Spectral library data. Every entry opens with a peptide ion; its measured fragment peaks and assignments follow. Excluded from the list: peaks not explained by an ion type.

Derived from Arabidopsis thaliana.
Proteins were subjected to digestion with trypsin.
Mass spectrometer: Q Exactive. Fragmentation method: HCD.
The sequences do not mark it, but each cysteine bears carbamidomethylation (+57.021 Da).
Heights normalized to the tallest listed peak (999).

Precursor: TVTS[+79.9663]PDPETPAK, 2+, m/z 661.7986
147.113, 105 y_1
173.128, 999 a_2
201.123, 599 b_2
269.053, 149 int(TS[+79.9663])
302.171, 97 b_3
315.203, 438 y_3
371.193, 67 b_4-H3PO4
416.251, 174 y_4
427.717, 60 y_8++
462.226, 74 y_9-H3PO4++
481.134, 52 int(TS[+79.9663]PD)
512.751, 339 y_10-H3PO4++
561.739, 392 y_10++
642.346, 550 y_6
652.792, 167 precursor-H2O++
681.250, 77 b_6
757.372, 63 y_7
854.425, 513 y_8
923.450, 116 y_9-H3PO4
1021.422, 117 y_9
1024.494, 247 y_10-H3PO4
1122.471, 346 y_10
Match probability: 99%

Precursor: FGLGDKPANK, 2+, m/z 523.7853
120.081, 999 immonium F
129.102, 511 y_1-H2O
130.086, 90 y_1-NH3
147.113, 427 y_1
205.097, 246 b_2
261.156, 114 y_2
365.198, 159 y_7++
421.741, 288 y_8++
429.245, 179 y_4
450.253, 438 y_9++
490.229, 154 b_5
557.341, 122 y_5
729.388, 484 y_7
842.477, 120 y_8
899.492, 227 y_9
Match probability: 99%

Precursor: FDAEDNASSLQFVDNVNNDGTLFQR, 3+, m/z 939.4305
230.077, 161 int(DN)
263.103, 151 b_2
303.178, 260 y_2
334.140, 172 b_3
450.246, 571 y_3
532.761, 106 y_9++
563.329, 147 y_4
578.213, 120 b_5
664.381, 187 y_5
721.398, 397 y_6
746.271, 148 b_7-NH3
746.365, 100 y_13++
763.291, 251 b_7
833.295, 93 b_8-NH3
836.429, 438 y_7
883.921, 133 y_15++
933.454, 84 y_8-NH3
933.757, 177 precursor-NH3+++
950.470, 440 y_8
1047.483, 181 y_9-NH3
1064.512, 999 y_9
1160.502, 104 b_11-H2O
1161.483, 122 b_11-NH3
1163.582, 160 y_10
1178.500, 263 b_11
1260.597, 95 y_11-NH3
1277.627, 160 y_11
1325.578, 156 b_12
1375.630, 111 y_12-NH3
1392.660, 288 y_12
1491.727, 121 y_13
Match probability: 99%